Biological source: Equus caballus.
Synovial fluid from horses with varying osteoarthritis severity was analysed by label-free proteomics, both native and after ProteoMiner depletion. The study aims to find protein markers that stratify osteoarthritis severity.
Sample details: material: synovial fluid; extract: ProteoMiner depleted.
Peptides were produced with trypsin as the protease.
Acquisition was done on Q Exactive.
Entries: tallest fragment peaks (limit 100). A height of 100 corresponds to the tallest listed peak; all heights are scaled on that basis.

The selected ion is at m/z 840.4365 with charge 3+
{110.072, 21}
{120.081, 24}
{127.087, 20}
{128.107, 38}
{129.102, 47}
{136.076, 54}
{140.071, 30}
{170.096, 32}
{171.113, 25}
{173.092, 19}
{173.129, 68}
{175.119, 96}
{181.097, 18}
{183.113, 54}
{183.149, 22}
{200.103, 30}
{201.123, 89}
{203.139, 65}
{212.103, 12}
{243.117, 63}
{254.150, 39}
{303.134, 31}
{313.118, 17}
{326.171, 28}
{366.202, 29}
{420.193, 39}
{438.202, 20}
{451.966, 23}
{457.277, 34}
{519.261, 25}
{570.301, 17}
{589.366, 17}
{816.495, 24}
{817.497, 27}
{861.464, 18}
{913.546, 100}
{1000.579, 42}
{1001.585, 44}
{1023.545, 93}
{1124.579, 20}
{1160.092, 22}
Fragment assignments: internal LG 171.113; internal TA 173.092; a2 173.129; y1 175.119; b2-H2O 183.113; b2 201.123; internal PGG 212.103; b3-H2O 254.150; internal DPL 326.171; y9++ 457.277; y5 589.366; y8 816.495; y9 913.546; y10 1000.579; y10 isotope 1001.585; y21++ 1023.545; y23++ 1124.579; y24++ 1160.092
Leading candidate: VTASDPLDALGSEGALSPGGLTSLLR, carrying a sodium ion in place of a proton (+21.982 Da) at an undetermined site
Match confidence: uncertain, 40%
Alternatives: none close
Measured neutral mass: 2518.288 Da